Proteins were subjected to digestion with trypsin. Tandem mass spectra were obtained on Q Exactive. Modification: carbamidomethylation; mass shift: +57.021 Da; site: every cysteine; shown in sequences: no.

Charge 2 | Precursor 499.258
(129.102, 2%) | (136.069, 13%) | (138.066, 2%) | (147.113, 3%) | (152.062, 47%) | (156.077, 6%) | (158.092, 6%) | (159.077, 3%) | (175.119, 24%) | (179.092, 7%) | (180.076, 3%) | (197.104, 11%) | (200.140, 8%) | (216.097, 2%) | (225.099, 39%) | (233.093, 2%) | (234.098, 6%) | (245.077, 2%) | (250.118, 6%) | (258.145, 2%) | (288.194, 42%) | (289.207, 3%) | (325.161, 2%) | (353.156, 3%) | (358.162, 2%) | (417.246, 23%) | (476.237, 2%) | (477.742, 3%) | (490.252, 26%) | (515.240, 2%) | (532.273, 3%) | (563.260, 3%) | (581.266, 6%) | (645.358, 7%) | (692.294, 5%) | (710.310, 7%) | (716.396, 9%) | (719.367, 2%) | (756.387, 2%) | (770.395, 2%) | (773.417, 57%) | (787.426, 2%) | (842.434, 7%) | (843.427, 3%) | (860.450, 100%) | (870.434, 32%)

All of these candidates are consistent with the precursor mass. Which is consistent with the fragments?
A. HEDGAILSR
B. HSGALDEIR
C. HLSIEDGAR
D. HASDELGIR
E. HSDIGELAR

B, peptide HSGALDEIR. Matched b and y ions per candidate: 2 for A, 11 for B, 2 for C, 3 for D and 4 for E.

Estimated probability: 99%
Fragment ions:
y1-NH3	158.092
y1	175.119
a2	197.104
int. SGA	216.097
b2	225.099
int. DE	245.077
a4	325.161
b4	353.156
int. LDE	358.162
y3	417.246
precursor-H2O++	490.252
y4	532.273
b6-H2O	563.260
b6	581.266
y5	645.358
b7-H2O	692.294
b7	710.310
y6	716.396
y7-NH3	756.387
y7	773.417
y8-H2O	842.434
y8-NH3	843.427
y8	860.450